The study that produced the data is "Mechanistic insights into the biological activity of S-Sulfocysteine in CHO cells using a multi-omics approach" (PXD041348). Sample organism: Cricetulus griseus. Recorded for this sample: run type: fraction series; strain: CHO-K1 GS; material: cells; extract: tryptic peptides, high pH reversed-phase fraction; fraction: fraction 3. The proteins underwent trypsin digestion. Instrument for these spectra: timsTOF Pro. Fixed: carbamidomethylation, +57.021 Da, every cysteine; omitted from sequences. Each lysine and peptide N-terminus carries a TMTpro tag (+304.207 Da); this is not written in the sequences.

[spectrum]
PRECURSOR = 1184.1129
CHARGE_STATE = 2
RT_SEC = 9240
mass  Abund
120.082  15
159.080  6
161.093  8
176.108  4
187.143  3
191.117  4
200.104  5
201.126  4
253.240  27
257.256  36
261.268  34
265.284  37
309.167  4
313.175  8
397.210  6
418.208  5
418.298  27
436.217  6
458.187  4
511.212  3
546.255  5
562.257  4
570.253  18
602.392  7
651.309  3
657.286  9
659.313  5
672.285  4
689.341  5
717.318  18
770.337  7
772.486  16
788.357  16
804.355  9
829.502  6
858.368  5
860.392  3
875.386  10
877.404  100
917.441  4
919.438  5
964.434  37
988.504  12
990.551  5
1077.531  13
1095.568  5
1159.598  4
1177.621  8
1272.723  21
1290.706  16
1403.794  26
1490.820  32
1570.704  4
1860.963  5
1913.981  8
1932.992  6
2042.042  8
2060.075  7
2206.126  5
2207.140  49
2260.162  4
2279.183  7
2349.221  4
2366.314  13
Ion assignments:
y2+: 161.093
y4+: 436.217
y7+: 651.309
y9+: 877.404
y10+: 964.434
y11+: 1077.531
b1+: 418.298
b3+: 602.392
b5+: 772.486
b6+: 829.502
b9+: 1177.621
b10+: 1290.706
b11+: 1403.794
b12+: 1490.820
b16+: 1860.963
b18+: 2060.075
b19+: 2207.140
y4-H2O+: 418.208
y9-NH3+: 860.392
b9-H2O+: 1159.598
b17-H2O+: 1913.981
b18-H2O+: 2042.042
b20-H2O+: 2260.162
internal-AQ: 200.104
internal-PEGSAQ: 570.253
immonium F: 120.082
Putative peptide: LPSGLGCSTILSPEGSAQFAA [very high]
Mods: only the fixed ones | Molecular formula: C97[13C]7H168N24[15N]2O34S | Calculated mass: 2366.2113 Da | Explained intensity: 54% | Backbone bonds with an ion: 13 of 20 | Observed mass: 2366.211 Da | Cleavage: one end was not made by the enzyme